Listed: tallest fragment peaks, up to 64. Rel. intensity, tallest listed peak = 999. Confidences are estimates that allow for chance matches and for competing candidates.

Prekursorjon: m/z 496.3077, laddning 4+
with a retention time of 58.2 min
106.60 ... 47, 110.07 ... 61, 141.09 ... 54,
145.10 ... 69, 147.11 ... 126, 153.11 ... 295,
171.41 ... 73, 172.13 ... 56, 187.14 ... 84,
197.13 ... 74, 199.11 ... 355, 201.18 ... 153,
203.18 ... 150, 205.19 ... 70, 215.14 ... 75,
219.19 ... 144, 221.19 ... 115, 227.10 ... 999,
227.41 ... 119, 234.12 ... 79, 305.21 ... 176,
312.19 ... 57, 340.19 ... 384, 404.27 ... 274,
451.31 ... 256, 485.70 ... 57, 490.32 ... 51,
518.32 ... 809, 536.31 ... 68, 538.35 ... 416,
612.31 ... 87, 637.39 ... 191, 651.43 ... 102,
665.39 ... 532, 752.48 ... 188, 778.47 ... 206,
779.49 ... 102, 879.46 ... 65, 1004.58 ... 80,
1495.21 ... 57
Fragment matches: 451.31 y1 +K(itraq8), 538.35 y2 +S, 651.43 y3 +L, 752.48 y4 +T, 404.27 b1 +(itraq8)-V, 518.32 b2 +N, 665.39 b3 +F, 778.47 b4 +L, 1004.58 b6 +PE, 490.32 a2, 637.39 a3, 199.11 internal-PE-CO, 227.10 internal-PE, 340.19 internal-LPE, 305.21 whole tag
Rank 1: (itraq8)-VNFLPEIITLSK(itraq8)
Estimated confidence: very strong, 99%
Runners-up: none in contention
Modifications: an iTRAQ 8-plex tag on the N-terminus and an iTRAQ 8-plex tag on K12
Molecular formula: C79[13C]14H156N20[15N]2O24
Calculated monoisotopic mass: 1981.2073 Da
Matched intensity: 68%
Bonds covered: 9 of 11
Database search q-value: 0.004
Measured neutral mass: 1981.202 Da

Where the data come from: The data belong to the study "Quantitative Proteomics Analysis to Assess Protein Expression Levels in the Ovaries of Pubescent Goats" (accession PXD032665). This sample is of Capra hircus origin. Conditions of this sample: strain: Anhui white goat; material: ovary; itraq mix: prepubertal and pubertal ovaries. The enzyme used for digestion was trypsin. Measurements were performed with Q Exactive HF as the instrument.